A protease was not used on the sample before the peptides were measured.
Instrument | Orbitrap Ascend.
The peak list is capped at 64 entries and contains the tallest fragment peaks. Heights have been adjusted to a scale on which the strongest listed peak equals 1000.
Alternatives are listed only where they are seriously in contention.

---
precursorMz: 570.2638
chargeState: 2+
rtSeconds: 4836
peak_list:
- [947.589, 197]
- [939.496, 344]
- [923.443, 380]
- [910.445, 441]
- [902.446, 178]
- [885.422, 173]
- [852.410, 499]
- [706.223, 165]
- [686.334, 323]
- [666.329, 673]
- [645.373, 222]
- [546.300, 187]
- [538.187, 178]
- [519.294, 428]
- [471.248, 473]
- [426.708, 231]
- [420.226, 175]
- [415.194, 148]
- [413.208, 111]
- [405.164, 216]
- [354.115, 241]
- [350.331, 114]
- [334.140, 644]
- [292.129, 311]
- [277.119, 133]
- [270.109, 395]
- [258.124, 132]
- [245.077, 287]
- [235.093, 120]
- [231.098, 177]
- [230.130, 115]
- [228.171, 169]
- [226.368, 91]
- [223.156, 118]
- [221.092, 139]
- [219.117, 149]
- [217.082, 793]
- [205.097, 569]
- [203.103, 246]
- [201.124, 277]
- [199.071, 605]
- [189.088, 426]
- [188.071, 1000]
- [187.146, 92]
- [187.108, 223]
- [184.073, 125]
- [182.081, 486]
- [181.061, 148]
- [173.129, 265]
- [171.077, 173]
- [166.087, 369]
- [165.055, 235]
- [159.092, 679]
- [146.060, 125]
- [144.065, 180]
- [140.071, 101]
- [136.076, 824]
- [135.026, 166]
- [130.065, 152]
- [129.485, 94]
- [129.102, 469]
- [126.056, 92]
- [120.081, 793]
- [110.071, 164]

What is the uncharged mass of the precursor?
The calculation (m/z − 1.00728) × 2 returns 1138.513 Da.

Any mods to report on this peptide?
Yes. Modification list: oxidation on M5.

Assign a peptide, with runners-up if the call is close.
DTAWM[Oxidation]VKSW
How sure: 99%

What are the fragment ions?
205.097 -> y1 | 292.129 -> y2 | 420.226 -> y3 | 519.294 -> y4 | 666.329 -> y5 | 852.410 -> y6 | 426.708 -> y6++ | 923.443 -> y7 | 217.082 -> b2 | 199.071 -> b2-H2O | 270.109 -> b3-H2O | 189.088 -> a2 | 159.092 -> imm W

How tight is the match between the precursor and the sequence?
Computed m/z 570.2631, giving +1.2 ppm error.